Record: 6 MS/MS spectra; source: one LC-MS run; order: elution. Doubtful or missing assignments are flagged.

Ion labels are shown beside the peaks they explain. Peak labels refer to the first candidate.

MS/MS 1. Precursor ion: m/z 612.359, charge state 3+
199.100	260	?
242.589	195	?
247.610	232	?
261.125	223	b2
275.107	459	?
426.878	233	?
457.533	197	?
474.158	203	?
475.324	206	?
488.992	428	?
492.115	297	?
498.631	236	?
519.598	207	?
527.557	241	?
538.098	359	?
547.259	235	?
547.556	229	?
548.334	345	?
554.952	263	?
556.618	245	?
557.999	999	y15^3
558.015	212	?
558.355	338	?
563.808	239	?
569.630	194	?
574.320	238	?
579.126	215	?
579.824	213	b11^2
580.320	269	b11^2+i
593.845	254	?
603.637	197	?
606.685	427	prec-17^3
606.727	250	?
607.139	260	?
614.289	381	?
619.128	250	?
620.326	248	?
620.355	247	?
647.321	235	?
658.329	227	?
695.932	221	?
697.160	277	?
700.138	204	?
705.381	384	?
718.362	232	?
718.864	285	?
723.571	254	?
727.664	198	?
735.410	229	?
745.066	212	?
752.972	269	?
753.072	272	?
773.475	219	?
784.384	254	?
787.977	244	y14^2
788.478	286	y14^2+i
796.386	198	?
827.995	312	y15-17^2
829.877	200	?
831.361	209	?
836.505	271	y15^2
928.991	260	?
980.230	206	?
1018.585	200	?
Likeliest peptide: YPANKKSPSGKLRLLY (60%) or anything else (40%)

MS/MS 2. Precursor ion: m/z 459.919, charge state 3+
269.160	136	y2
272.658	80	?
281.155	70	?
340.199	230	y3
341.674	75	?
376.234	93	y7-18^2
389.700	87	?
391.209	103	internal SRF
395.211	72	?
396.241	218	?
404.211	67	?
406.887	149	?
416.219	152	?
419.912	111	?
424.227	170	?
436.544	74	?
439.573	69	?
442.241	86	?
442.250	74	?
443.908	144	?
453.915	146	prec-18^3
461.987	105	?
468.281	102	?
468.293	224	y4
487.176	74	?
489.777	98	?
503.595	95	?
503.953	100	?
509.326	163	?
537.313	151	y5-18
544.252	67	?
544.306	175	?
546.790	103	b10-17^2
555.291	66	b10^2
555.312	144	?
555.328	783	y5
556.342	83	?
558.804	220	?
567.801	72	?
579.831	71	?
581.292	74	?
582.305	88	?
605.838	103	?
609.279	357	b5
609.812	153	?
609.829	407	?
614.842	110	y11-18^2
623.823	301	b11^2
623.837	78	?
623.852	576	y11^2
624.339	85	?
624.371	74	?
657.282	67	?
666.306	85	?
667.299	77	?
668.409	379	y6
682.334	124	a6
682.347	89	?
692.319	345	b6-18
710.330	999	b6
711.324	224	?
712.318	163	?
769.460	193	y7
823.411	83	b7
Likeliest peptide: MSRFSTLSKAHL (99%)
Share of listed intensity explained: 52%; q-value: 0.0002; Order not fixed by the main ion series: S2-S5

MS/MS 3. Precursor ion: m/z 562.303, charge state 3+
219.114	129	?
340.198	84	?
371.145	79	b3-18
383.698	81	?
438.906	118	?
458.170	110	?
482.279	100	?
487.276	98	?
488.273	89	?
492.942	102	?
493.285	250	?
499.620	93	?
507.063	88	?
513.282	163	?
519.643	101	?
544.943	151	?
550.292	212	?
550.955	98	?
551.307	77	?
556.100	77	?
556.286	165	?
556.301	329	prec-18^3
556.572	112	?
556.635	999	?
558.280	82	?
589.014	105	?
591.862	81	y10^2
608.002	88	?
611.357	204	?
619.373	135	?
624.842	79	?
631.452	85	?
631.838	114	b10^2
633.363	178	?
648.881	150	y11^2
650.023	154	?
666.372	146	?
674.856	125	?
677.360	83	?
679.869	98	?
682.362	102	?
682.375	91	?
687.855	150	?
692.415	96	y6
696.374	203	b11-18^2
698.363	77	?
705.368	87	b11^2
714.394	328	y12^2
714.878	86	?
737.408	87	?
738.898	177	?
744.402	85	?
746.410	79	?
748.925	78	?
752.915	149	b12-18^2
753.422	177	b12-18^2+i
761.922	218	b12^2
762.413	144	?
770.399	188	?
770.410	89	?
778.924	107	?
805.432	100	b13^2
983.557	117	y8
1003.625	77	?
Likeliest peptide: EQMNKAYKRLFLSG (99%)
Share of listed intensity explained: 25%; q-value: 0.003; Order not fixed by the main ion series: E1-Q2, K5-A6, Y7-K8, R9-L10

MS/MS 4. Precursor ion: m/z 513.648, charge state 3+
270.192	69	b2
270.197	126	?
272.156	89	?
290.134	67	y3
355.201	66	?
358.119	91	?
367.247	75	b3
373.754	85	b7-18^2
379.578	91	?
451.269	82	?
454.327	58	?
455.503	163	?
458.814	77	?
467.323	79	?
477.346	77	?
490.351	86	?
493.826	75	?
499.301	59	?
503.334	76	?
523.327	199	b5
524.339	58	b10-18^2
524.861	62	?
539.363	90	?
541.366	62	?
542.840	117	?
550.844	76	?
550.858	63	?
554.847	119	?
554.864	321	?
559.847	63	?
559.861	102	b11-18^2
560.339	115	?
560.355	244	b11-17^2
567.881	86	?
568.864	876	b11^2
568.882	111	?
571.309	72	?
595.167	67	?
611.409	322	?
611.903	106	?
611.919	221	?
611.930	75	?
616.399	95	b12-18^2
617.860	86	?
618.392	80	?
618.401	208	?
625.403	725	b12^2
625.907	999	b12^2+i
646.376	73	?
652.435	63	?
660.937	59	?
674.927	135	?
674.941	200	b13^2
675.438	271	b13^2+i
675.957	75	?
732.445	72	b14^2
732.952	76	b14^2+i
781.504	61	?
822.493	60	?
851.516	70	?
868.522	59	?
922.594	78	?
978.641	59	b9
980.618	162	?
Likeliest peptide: LRPGVKLTLSALVDG (99%)
Share of listed intensity explained: 48%; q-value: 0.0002; Order not fixed by the main ion series: L1-R2, G4-V5, K6-L9, S10-A11

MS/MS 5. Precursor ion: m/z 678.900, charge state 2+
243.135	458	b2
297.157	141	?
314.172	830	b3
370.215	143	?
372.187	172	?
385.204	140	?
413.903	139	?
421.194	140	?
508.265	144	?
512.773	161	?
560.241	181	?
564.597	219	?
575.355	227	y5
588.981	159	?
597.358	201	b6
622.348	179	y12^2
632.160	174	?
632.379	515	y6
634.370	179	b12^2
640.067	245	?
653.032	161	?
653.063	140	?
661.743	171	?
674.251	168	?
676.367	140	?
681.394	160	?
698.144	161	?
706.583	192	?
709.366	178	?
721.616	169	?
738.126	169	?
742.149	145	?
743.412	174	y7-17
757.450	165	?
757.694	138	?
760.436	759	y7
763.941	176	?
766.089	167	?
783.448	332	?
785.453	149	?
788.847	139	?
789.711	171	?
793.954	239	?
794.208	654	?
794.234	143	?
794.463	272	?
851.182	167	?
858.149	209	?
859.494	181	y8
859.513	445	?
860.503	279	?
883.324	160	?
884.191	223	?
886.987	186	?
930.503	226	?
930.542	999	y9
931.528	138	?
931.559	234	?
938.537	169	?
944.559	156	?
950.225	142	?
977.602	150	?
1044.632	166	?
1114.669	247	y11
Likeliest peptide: IEAIAVQGPFIKA (99%)
Share of listed intensity explained: 33%; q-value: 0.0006; Order not fixed by the main ion series: P9-K12

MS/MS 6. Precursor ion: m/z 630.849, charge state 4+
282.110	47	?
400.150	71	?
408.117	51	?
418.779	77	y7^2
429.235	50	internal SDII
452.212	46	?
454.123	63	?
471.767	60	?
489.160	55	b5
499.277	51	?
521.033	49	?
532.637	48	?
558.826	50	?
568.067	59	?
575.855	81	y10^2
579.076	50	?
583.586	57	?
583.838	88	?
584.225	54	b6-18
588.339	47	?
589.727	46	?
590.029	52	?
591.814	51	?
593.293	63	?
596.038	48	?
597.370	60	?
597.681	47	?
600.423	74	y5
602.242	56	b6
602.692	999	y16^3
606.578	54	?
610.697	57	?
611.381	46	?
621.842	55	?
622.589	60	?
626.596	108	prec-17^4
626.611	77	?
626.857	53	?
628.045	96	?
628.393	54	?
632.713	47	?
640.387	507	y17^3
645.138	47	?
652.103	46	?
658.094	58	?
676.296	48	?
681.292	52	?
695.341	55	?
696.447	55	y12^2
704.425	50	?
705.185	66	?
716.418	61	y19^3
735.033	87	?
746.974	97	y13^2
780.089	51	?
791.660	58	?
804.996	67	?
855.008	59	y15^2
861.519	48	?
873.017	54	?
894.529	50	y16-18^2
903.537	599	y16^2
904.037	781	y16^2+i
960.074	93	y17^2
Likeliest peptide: GDNSDIIPTDTIKNTVHVLAKLR (90%)
Share of listed intensity explained: 60%; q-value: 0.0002; Order not fixed by the main ion series: G1-S4, T9-D10, I12-K13, N14-V16, H17-V18, L19-R23

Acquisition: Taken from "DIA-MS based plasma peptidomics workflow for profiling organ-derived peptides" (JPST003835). Sample from Mus musculus. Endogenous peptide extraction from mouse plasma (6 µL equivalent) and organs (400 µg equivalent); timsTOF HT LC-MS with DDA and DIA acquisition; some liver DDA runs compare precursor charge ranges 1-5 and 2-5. Sample details: material: liver; extract: endogenous peptide extract. No digest: the peptides were measured without adding a protease. The instrument used was timsTOF HT.